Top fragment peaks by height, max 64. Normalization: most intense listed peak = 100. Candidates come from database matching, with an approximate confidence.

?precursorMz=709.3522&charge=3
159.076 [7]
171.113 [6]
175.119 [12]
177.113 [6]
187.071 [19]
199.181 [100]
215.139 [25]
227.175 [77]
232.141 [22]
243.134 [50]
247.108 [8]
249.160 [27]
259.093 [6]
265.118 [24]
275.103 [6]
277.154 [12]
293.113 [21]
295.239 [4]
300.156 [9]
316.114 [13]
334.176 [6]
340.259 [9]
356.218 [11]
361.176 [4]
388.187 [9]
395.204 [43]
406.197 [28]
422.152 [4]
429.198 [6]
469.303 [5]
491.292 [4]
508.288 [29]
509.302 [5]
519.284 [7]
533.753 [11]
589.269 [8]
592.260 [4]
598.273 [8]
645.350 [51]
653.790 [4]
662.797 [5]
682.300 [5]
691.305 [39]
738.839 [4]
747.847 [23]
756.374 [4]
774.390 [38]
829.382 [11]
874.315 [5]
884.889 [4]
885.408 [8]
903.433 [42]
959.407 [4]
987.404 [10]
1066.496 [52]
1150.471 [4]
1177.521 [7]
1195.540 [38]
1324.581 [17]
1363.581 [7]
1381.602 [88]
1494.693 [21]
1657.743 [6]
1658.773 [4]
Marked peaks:
y1 175.12
y2 232.14
y3 395.20
y4 508.29
y5 645.35
y6 774.39
y7 903.43
y8 1066.50
y8^2+ 533.75
y9 1195.54
y9^2+ 598.27
y10 1324.58
y10^2+ 662.80
y11 1381.60
y11^2+ 691.31
y12 1494.69
y12^2+ 747.85
y13 1657.74
y13^2+ 829.38
b2 227.18
b3 340.26
b4 469.30
y6-H2O 756.37
y9-H2O 1177.52
y9-H2O^2+ 589.27
y10-H2O^2+ 653.79
y11-H2O 1363.58
y11-H2O^2+ 682.30
y12-H2O^2+ 738.84
y14-H2O^2+ 884.89
a2 199.18
internal-GE-CO 159.08
internal-LG 171.11
internal-GE 187.07
internal-LE-CO 215.14
internal-LE 243.13
internal-YL-CO 249.16
internal-EE 259.09
internal-EY-CO 265.12
internal-EY-H2O 275.10
internal-YL 277.15
internal-EY 293.11
internal-LGE 300.16
internal-GEE 316.11
internal-YLG 334.18
internal-LLE 356.22
internal-LEY-H2O 388.19
internal-LEY 406.20
internal-LGEE 429.20
internal-LLEY 519.28
Possible sequences:
  LLLEYLGEEYEEHLYGR, 99%
Elemental formula: C98H144N22O31; Theoretical neutral mass: 2125.0368 Da; Precursor error: -0.9 ppm; Explained intensity: 94%; Bonds covered: 15 of 16; Neutral mass: 2125.035 Da; Order not shown by the fragments: none

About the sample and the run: Proteolysis: trypsin. Instrument for these spectra: Q Exactive HF.